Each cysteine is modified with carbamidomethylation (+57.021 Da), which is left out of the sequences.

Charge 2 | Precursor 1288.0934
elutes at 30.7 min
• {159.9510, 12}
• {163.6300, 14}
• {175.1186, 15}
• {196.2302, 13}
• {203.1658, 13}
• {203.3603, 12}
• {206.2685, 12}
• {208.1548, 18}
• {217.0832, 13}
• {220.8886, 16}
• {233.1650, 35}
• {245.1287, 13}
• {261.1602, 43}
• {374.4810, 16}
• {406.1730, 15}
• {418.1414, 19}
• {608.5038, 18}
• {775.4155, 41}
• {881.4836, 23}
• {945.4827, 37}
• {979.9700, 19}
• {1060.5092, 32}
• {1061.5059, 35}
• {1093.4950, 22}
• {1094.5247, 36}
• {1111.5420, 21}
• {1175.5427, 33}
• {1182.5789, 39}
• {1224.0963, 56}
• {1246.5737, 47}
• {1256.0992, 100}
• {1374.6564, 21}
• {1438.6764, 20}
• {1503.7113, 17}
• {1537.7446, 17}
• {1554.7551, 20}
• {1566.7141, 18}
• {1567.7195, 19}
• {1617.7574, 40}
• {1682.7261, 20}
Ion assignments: y(1) 175.1186; y(7) 775.4155; y(13) 1438.6764; y(14) 1567.7195; y(20)(2+) 1093.4950; b(2) 261.1602; b(14) 1566.7141; y(9)-CH4SO 945.4827; y(10)-CH4SO 1060.5092; y(11)-CH4SO 1175.5427; y(12)-CH4SO 1246.5737; y(14)-CH4SO 1503.7113; y(15)-CH4SO 1617.7574; y(20)-CH4SO(2+) 1061.5059; a(2) 233.1650; precursor-CH4SO(2+) 1256.0992; int. YGAN 406.1730
Sequence: FIEYGANVNEKADDM[Oxidation]SPLM[Oxidation]TAAR - 0.90
Modified residues: oxidation on M15 and oxidation on M19
Theoretical neutral mass: 2574.1730 Da
Mass error: -0.3 ppm
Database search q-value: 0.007
Protein match: Ankyrin (Fjoh_2730, A5FGC1)
Residues: 58-80
Observed mass: 2574.172 Da
Order taken from the database: F1-I2, Y4-N9, K11-D14, M15-S16, P17-A22

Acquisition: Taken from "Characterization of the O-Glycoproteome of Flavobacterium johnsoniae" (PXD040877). The sample derives from Flavobacterium johnsoniae UW101. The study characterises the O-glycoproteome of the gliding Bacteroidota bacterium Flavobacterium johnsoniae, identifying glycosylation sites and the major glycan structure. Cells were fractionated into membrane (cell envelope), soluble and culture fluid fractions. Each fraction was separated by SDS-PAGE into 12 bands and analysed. Sample conditions: strain: UW101; extract: SDS-PAGE gel bands, trypsin digest. Digestion protease: trypsin. The data come from Orbitrap Fusion Lumos.